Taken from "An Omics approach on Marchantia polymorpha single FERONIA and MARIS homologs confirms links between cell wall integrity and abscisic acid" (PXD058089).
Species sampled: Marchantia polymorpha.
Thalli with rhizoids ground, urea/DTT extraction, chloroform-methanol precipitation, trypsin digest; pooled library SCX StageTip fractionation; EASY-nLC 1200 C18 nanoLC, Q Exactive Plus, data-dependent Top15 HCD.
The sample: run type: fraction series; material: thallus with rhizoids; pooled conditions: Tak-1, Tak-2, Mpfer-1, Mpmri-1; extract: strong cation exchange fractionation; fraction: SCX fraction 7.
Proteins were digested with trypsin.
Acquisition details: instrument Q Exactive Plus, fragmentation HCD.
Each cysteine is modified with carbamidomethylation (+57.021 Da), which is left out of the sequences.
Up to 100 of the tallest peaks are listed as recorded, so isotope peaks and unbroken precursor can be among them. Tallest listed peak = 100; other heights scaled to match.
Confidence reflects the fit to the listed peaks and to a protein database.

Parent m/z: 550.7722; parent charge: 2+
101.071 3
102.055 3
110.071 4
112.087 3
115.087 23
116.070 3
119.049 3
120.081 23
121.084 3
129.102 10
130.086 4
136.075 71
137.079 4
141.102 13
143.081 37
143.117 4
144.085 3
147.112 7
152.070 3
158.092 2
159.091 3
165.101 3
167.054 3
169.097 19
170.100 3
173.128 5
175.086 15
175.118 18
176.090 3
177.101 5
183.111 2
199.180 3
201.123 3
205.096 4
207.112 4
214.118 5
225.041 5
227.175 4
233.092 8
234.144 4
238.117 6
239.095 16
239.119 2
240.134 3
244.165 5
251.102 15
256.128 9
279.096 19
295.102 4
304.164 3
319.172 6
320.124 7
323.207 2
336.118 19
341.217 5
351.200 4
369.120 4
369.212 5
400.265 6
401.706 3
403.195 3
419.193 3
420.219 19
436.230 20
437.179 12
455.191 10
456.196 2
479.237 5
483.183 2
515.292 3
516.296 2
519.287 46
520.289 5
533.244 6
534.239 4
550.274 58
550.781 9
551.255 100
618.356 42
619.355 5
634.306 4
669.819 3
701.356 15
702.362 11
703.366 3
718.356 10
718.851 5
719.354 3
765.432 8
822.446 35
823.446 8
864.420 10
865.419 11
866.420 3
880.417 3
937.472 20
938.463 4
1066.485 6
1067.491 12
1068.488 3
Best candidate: YDGFVVTGSR
Confidence: 99%
Formula: C49H73N13O16
Calculated mass: 1099.5298 Da
Precursor mass error: +0.0 ppm
Neutral mass: 1099.530 Da
Assignments: 112.087: immonium R-NH3, 120.081: immonium F, 121.084: immonium F 13C, 136.075: immonium Y, 137.079: immonium Y 13C, 158.092: y1-NH3, 173.128: int. VT-CO, 175.118: y1, 177.101: int. GF-CO, 183.111: int. VT-H2O, 201.123: int. VT, 205.096: int. GF, 251.102: a2, 279.096: b2, 304.164: int. GFV, 319.172: y3, 320.124: int. DGF, 336.118: b3, 403.195: y4-NH3, 419.193: int. DGFV, 420.219: y4, 455.191: a4, 456.196: a4 13C, 483.183: b4, 519.287: y5, 520.289: y5 13C, 618.356: y6, 619.355: y6 13C, 822.446: y8, 823.446: y8 13C, 937.472: y9